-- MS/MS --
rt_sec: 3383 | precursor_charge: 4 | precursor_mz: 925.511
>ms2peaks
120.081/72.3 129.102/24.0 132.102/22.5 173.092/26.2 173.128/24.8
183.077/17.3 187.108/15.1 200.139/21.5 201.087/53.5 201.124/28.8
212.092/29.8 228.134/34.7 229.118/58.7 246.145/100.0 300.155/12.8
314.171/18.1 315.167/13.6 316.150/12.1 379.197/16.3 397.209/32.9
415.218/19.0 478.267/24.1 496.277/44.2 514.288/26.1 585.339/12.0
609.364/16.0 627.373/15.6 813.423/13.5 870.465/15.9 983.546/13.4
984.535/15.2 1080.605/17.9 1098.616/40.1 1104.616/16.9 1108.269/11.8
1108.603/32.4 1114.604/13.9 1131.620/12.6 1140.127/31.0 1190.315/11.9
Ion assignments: 132.102 (y1), 246.145 (y2), 201.087 (b2), 314.171 (b3), 415.218 (b4), 514.288 (b5), 627.373 (b6), 1098.616 (b10), 813.423 (b15^2), 1104.616 (b20^2), 1140.127 (b21^2), 983.546 (b27^3), 228.134 (y2-18), 229.118 (y2-17), 183.077 (b2-18), 397.209 (b4-18), 496.277 (b5-18), 609.364 (b6-18), 1080.605 (b10-18), 1131.620 (b21-17^2), 173.092 (a2), 173.128 (internal-TV-28), 187.108 (internal-VS), 200.139 (internal-AK), 201.124 (internal-TV), 300.155 (internal-IDA), 315.167 (internal-SLN), 120.081 (immonium F)
Possible sequences:
* EALTVIKTNQPVSDELLDKIAKEIDAISAFSLNL, good, 90%
Mods: none; Chemical formula: C165H276N40O55; Calculated monoisotopic mass: 3698.0030 Da; Explained intensity: 79%; Protein match: D-3-phosphoglycerate dehydrogenase (Amuc_0705, B2UQ07); Location: 490-523; Measured neutral mass: 3698.015 Da; Order taken from the database: E1-A2, K7-Q10, P11-E15, L16-I20, K22-I27, S28-L32

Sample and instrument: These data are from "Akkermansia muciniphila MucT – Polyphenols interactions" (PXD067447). The sample was prepared from Akkermansia muciniphila ATCC BAA-835. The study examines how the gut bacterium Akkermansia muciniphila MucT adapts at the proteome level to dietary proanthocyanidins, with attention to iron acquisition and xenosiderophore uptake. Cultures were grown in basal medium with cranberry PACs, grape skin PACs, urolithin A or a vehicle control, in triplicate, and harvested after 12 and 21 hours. Experimental condition: strain: MucT (ATCC BAA-835); material: cells; medium: basal medium; treatment: vehicle control; time: 21 h. The digestion used trypsin. For these measurements the instrument was Orbitrap Exploris 480 and fragmentation was done by HCD.